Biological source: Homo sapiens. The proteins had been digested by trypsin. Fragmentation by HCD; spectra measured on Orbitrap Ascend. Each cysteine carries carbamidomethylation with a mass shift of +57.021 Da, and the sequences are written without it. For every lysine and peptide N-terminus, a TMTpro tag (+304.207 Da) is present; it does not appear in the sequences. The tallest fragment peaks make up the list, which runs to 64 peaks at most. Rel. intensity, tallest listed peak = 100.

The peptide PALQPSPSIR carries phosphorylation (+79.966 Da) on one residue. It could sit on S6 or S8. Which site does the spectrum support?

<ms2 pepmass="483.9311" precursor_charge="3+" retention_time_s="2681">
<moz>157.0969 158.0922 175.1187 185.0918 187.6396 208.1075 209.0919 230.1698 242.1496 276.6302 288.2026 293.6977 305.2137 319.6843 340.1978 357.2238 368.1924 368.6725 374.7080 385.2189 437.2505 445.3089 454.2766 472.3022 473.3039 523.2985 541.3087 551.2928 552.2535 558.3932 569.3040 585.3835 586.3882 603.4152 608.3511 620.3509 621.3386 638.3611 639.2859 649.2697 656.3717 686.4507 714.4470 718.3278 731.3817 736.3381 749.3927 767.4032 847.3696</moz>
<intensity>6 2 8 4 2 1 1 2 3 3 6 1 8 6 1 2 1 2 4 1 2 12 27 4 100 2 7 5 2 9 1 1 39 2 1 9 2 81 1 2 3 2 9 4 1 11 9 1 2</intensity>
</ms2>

The evidence from y4 2+ at 276.6302 and y4 at 552.2535 fits S8 and not S6. The peptide is PALQPSPS(+79.97)IR; the site is S8.

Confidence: 99%
Fragment assignments: int(PS-CO) 157.10; y1-NH3 158.09; y1 175.12; int(PS) 185.09; int(LQ) 242.15; y4 2+ 276.63; y2 288.20; tag ion 305.21; y6-H3PO4 2+ 319.68; y3-H3PO4 357.22; y6 2+ 368.67; a2 445.31; y4-H3PO4 454.28; b2 473.30; y5-H3PO4 541.31; y4 552.25; a3 558.39; b3 586.39; y6-H3PO4 638.36; y5 639.29; a4 686.45; b4 714.45; y6-H2O 718.33; y6 736.34; y7-NH3 847.37